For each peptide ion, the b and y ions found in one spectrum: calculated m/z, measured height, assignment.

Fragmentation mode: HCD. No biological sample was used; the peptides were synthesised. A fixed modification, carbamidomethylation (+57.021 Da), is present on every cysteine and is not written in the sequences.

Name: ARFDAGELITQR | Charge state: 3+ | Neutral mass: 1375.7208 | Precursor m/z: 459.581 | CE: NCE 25
#  mz  RelativeIntensity  ion
1  175.119  60  y1
2  202.616  20  y3^2
3  259.158  90  y4^2
4  303.178  90  y2
5  309.653  20  b6^2
6  315.700  50  y5^2
7  374.175  80  b7^2
8  404.225  999  y3
9  430.717  40  b8^2
10  490.241  70  b4
11  517.309  779  y4
12  537.783  20  b10^2
13  561.278  110  b5
14  618.299  230  b6
15  630.393  270  y5
16  747.342  959  b7
17  759.436  30  y6
18  860.426  460  b8
19  973.510  20  b9

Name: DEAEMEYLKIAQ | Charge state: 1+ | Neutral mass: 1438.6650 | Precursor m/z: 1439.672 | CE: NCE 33
#  mz  RelativeIntensity  ion
1  147.076  80  y1
2  218.114  130  y2
3  245.077  190  b2
4  316.114  310  b3
5  331.198  50  y3
6  445.157  659  b4
7  459.293  569  y4
8  572.377  230  y5
9  576.197  430  b5
10  705.240  999  b6
11  735.440  110  y6
12  864.483  30  y7
13  868.303  699  b7
14  981.387  300  b8
15  1109.482  40  b9
16  1195.603  30  y10
17  1222.566  589  b10
18  1293.603  170  b11

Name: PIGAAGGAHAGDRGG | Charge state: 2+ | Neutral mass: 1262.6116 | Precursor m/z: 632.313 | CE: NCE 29
#  mz  RelativeIntensity  ion
1  211.144  270  b2
2  268.166  230  b3
3  289.162  120  y3
4  335.157  10  y7^2
5  339.203  290  b4
6  399.186  10  y9^2
7  404.189  20  y4
8  410.240  180  b5
9  427.697  60  y10^2
10  461.210  140  y5
11  463.215  100  y11^2
12  467.261  50  b6
13  498.734  70  y12^2
14  524.283  20  b7
15  527.245  999  y13^2
16  532.247  170  y6
17  566.286  50  b13^2
18  583.787  360  y14^2
19  594.797  20  b14^2
20  595.320  70  b8
21  669.306  210  y7
22  732.379  80  b9
23  740.343  60  y8
24  797.365  130  y9
25  803.416  50  b10
26  854.386  490  y10
27  860.437  10  b11
28  925.423  440  y11
29  975.464  50  b12
30  996.461  100  y12
31  1053.482  739  y13
32  1166.566  80  y14

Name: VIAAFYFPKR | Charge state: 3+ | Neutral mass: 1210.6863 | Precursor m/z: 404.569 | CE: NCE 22
#  mz  RelativeIntensity  ion
1  175.119  20  y1
2  213.160  140  b2
3  284.197  10  b3
4  355.703  30  y5^2
5  400.267  90  y3
6  429.237  230  y6^2
7  464.756  150  y7^2
8  500.274  999  y8^2
9  547.335  100  y4
10  556.816  150  y9^2
11  710.398  80  y5
12  857.467  40  y6
13  928.504  10  y7

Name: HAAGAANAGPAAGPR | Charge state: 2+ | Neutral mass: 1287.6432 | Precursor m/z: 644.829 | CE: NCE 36
#  mz  RelativeIntensity  ion
1  175.119  30  y1
2  209.103  999  b2
3  272.172  40  y2
4  280.140  120  b3
5  329.193  50  y3
6  332.662  30  b8^2
7  337.162  100  b4
8  408.199  90  b5
9  479.236  40  b6
10  568.320  40  y6
11  593.279  60  b7
12  625.342  170  y7
13  696.379  100  y8
14  810.422  200  y9
15  881.459  270  y10
16  952.496  80  y11
17  1009.517  490  y12
18  1080.554  979  y13
19  1151.592  529  y14

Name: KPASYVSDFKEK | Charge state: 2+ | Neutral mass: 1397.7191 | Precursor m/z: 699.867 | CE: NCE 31
#  mz  RelativeIntensity  ion
1  147.113  239  y1
2  226.155  293  b2
3  276.155  391  y2
4  297.192  152  b3
5  367.198  11  b7^2
6  384.224  185  b4
7  404.250  185  y3
8  547.287  141  b5
9  551.319  695  y4
10  551.774  43  y9^2
11  562.293  22  b10^2
12  587.293  65  y10^2
13  626.814  532  b11^2
14  635.819  977  y11^2
15  646.356  206  b6
16  666.346  98  y5
17  733.388  65  b7
18  753.378  369  y6
19  848.415  489  b8
20  852.446  293  y7
21  995.483  380  b9
22  1015.509  239  y8
23  1102.542  500  y9
24  1123.578  228  b10
25  1173.579  554  y10
26  1252.621  185  b11
27  1270.631  999  y11

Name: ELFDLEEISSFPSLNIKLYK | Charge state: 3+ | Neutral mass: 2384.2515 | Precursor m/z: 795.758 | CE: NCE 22
#  mz  RelativeIntensity  ion
1  147.113  10  y1
2  243.134  290  b2
3  310.176  20  y2
4  390.202  50  b3
5  423.260  10  y3
6  505.229  90  b4
7  538.329  200  y9^2
8  551.355  20  y4
9  611.863  90  y10^2
10  618.313  60  b5
11  655.379  130  y11^2
12  698.895  480  y12^2
13  747.356  40  b6
14  755.437  370  y13^2
15  819.959  609  y14^2
16  876.399  30  b7
17  884.480  999  y15^2
18  941.022  340  y16^2
19  998.536  529  y17^2
20  1072.070  669  y18^2
21  1075.651  130  y9
22  1128.612  10  y19^2
23  1222.719  10  y10
24  1396.783  20  y12

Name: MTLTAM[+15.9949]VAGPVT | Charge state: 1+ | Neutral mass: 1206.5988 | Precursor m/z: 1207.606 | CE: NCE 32
#  mz  RelativeIntensity  ion
1  233.095  189  b2
2  316.187  599  y3
3  346.180  116  b3
4  373.208  442  y4
5  444.245  179  y5
6  447.227  315  b4
7  518.264  599  b5
8  543.314  221  y6
9  665.300  999  b6
10  690.349  105  y7
11  764.368  421  b7
12  835.405  126  b8
13  892.427  126  b9

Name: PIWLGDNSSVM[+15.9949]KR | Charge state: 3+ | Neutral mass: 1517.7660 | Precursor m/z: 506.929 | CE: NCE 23
#  mz  RelativeIntensity  ion
1  211.144  404  b2
2  397.223  95  b3
3  419.216  95  y7^2
4  505.240  309  y9^2
5  510.307  48  b4
6  561.782  262  y10^2
7  636.350  24  y5
8  654.822  999  y11^2
9  711.364  119  y12^2
10  1009.473  24  y9

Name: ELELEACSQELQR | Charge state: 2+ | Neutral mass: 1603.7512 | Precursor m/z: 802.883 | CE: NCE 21
#  mz  RelativeIntensity  ion
1  175.119  210  y1
2  243.134  280  b2
3  303.178  250  y2
4  372.177  490  b3
5  416.262  210  y3
6  485.261  170  b4
7  496.235  30  y8^2
8  545.304  230  y4
9  560.756  40  y9^2
10  614.303  300  b5
11  617.298  190  y10^2
12  673.363  140  y5
13  681.820  280  y11^2
14  685.340  230  b6
15  738.362  30  y12^2
16  760.395  430  y6
17  845.371  110  b7
18  920.425  679  y7
19  932.403  50  b8
20  991.463  999  y8
21  1060.462  70  b9
22  1120.505  629  y9
23  1189.504  90  b10
24  1233.589  270  y10
25  1302.588  70  b11
26  1362.632  90  y11
27  1430.647  50  b12

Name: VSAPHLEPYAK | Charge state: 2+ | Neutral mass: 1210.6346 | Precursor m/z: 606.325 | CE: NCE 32
#  mz  RelativeIntensity  ion
1  147.113  150  y1
2  187.108  70  b2
3  218.150  140  y2
4  381.213  30  y3
5  416.222  20  b8^2
6  429.229  440  y7^2
7  477.756  999  y8^2
8  478.266  569  y4
9  492.257  40  b5
10  513.274  150  y9^2
11  556.790  190  y10^2
12  605.341  50  b6
13  607.309  100  y5
14  720.393  250  y6
15  734.383  150  b7
16  831.436  20  b8
17  857.452  150  y7
18  954.504  290  y8
19  994.499  70  b9
20  1025.542  50  y9
21  1065.536  50  b10
22  1112.573  60  y10